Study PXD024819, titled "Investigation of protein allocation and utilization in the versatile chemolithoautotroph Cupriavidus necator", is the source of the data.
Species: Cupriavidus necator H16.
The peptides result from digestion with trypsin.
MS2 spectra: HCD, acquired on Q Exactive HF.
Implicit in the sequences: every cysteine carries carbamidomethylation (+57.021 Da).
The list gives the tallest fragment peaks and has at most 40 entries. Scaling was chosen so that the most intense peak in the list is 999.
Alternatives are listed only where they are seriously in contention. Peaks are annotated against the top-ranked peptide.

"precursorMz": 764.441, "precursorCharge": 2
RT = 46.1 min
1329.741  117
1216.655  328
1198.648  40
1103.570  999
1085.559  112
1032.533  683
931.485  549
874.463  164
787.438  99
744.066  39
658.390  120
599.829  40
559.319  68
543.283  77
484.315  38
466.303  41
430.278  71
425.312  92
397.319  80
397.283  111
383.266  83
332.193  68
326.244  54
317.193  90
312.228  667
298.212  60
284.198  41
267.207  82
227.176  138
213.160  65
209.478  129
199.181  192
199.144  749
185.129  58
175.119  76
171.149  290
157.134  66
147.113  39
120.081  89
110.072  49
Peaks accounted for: y1 at 175.119, y3 at 317.193, y4 at 430.278, y5 at 559.319, y6 at 658.390, y7 at 787.438, y8 at 874.463, y9 at 931.485, y10 at 1032.533, y11 at 1103.570, y12 at 1216.655, y13 at 1329.741, b2 at 199.144, b3 at 312.228, b4 at 425.312, y11-H2O at 1085.559, y11-H2O++ at 543.283, y12-H2O at 1198.648, y12-H2O++ at 599.829, a2 at 171.149, a4 at 397.319, int. IA-CO at 157.134, int. IA at 185.129, int. LI-CO at 199.181, int. VL at 213.160, int. LI at 227.176, int. LIA at 298.212, int. VLI at 326.244, int. VLIA at 397.283
Sequence: VVLIATGSEVEIAAR
Confidence: near certain, 99%
Not ruled out: n/a
Modified residues: none; Bonds covered: 12 of 14; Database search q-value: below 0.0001; Protein: Transketolase, plasmid (cbbTP, P21726); Protein's organism: Cupriavidus necator; Observed mass: 1526.867 Da; Residues the ladder does not order: none